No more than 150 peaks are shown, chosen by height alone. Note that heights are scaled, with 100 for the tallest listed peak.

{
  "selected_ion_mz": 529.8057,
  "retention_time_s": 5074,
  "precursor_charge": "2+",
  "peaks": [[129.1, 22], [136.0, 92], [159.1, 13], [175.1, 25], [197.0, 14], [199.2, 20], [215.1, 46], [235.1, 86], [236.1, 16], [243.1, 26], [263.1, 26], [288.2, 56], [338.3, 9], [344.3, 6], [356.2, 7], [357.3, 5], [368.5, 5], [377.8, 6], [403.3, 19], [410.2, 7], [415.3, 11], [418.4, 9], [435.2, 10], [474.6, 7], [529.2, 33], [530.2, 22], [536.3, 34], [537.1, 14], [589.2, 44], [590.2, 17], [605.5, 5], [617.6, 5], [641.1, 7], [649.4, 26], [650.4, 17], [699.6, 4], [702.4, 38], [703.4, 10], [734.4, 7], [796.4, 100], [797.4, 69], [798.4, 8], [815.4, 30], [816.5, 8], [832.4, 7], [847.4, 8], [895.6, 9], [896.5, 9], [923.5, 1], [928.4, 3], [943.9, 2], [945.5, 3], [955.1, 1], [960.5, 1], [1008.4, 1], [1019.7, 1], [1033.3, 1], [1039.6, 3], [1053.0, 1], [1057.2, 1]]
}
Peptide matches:
#1 YVFLTFLR [99%]
Mods: none
Elemental formula: C54H79N11O11
Monoisotopic mass: 1057.5961 Da
Precursor error: +0.7 ppm
Share of listed intensity explained: 36%
Backbone bonds with an ion: 7 of 7
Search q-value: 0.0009
Measured neutral mass: 1057.597 Da
Ions assigned: [(175.1, "y(1)+"), (288.2, "y(2)+"), (435.2, "y(3)+"), (536.3, "y(4)+"), (649.4, "y(5)+"), (796.4, "y(6)+"), (895.6, "y(7)+"), (263.1, "b(2)+"), (410.2, "b(3)+"), (235.1, "a(2)+"), (537.1, "y(4)+ 13C")]

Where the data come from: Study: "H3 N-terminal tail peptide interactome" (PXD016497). The analysed material came from Xenopus laevis. Sample details: material: egg extract; extract: biotinylated H3.3 N-terminal tail peptide pull-down, streptavidin beads. Peptides were produced with trypsin as the protease. Acquired on Orbitrap Fusion with HCD. MS2 resolution: low (0.5 m/z tolerance).